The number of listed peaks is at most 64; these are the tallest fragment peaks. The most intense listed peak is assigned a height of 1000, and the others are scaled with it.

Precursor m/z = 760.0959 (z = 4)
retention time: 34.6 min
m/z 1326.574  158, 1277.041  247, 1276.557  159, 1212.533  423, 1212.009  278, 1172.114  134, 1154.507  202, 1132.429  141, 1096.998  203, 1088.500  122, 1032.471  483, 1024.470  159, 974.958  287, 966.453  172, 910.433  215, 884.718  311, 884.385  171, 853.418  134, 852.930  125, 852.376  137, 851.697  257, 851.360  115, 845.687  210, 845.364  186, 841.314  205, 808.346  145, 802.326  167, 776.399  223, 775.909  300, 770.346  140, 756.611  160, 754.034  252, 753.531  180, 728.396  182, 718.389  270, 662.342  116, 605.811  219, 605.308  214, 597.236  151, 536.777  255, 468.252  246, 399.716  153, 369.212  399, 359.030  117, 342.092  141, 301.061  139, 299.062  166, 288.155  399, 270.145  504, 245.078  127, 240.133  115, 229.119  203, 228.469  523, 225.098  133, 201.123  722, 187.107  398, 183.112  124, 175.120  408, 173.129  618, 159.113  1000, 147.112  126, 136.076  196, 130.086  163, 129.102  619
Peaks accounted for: {"159.11": "a2", "173.13": "VT-CO internal", "175.12": "y1", "183.11": "VT-H2O internal", "187.11": "b2", "201.12": "VT internal", "229.12": "VE internal", "245.08": "ED internal", "270.15": "b3-H2O", "288.16": "b3", "369.21": "b4-H2O", "399.72": "y7²⁺", "468.25": "y8²⁺", "536.78": "y9²⁺", "605.31": "y10²⁺", "605.81": "y10²⁺ iso1", "718.39": "y12²⁺", "775.91": "y13²⁺", "808.35": "y21³⁺", "851.36": "y22³⁺", "851.70": "y22³⁺ iso1", "852.93": "y15²⁺", "884.39": "y23³⁺", "884.72": "y23³⁺ iso1", "910.43": "y16²⁺", "966.45": "y17-NH3²⁺", "974.96": "y17²⁺", "1032.47": "y18²⁺", "1088.50": "y19-NH3²⁺", "1097.00": "y19²⁺", "1154.51": "y20²⁺", "1212.01": "y21²⁺", "1276.56": "y22²⁺"}
Candidate: SVTVVEDDEDEDGD[Dehydrated]DLLHHHHVSGSRR [more likely than not] / SVTVVEDDEDED[Dehydrated]GDDLLHHHHVSGSRR [less likely] / SVTVVEDDEDEDGDD[Dehydrated]LLHHHHVSGSRR [less likely]
From protein: Isoform C of Prelamin-A/C (LMNA, P02545-2) | Measured neutral mass: 3036.354 Da

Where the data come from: The specimen is from Homo sapiens. Sample conditions: strain: HEK-293T; material: nuclear extract; extract: mNeonGreen-Trap immunoprecipitation. Protease for the digest: trypsin. Run on Orbitrap Exploris 480, fragmented with HCD.